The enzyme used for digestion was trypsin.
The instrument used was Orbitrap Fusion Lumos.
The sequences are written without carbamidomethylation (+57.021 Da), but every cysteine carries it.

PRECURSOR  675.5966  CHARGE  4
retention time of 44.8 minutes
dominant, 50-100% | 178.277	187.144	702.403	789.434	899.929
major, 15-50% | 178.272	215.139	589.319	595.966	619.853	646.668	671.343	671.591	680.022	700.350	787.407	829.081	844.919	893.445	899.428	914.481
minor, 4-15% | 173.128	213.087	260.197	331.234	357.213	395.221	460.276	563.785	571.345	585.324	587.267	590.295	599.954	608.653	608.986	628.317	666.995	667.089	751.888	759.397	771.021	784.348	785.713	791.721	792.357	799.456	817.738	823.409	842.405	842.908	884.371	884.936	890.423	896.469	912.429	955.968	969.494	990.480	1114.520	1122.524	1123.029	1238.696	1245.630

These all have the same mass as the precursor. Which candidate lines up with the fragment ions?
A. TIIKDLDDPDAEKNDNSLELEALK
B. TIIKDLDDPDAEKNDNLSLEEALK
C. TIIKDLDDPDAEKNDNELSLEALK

B. Matches among the b and y ions: 20 for A, 24 for B and 19 for C.

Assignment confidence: almost certain
Peak labels:
187.144	a2
213.087	DP internal
215.139	b2
260.197	y2
331.234	y3
357.213	IKD internal
395.221	y7++
460.276	y4
563.785	b10++
571.345	b5
589.319	y5
590.295	b11-H2O++
595.966	y16+++
599.954	b16+++
671.343	prec-NH3++++
671.591	prec-NH3++++ iso1
702.403	y6
751.888	y13++
787.407	y14++
789.434	y7
799.456	b7
829.081	y22+++
842.405	b15++
842.908	b15++ iso1
844.919	y15++
884.936	y16-NH3++
890.423	b16-H2O++
893.445	y16++
896.469	b8-H2O
899.428	b16++
899.929	b16++ iso1
914.481	b8
955.968	b17++
990.480	b18-H2O++
1122.524	y20++
1123.029	y20++ iso1
1245.630	y11